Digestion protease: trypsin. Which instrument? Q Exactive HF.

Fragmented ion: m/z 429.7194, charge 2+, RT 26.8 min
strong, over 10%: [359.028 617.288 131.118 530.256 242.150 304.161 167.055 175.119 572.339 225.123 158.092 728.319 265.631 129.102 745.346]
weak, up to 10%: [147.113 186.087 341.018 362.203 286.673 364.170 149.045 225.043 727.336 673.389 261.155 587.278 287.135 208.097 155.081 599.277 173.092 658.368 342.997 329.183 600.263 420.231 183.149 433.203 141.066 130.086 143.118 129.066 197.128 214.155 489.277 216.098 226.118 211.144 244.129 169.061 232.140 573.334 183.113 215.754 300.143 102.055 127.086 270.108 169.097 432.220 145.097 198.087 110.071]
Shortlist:
  LQSPEER (99%)
Modified residues: none
Elemental formula: C35H59N11O14
Mass error: -0.1 ppm
Explained intensity: 47%
Bond coverage: 6 of 6
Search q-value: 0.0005
Neutral mass: 857.424 Da
Residues the ladder does not order: none
What each peak is:
| m/z | ion |
|---|---|
| 102.055 | imm. E |
| 158.092 | y1-NH3 |
| 175.119 | y1 |
| 198.087 | int(QS-H2O) |
| 214.155 | a2 |
| 216.098 | int(QS) |
| 225.123 | b2-NH3 |
| 242.150 | b2 |
| 265.631 | y4++ |
| 287.135 | y2-NH3 |
| 300.143 | y5-H2O++ |
| 304.161 | y2 |
| 329.183 | b3 |
| 364.170 | y6-H2O++ |
| 433.203 | y3 |
| 530.256 | y4 |
| 599.277 | y5-H2O |
| 600.263 | y5-NH3 |
| 617.288 | y5 |
| 727.336 | y6-H2O |
| 728.319 | y6-NH3 |
| 745.346 | y6 |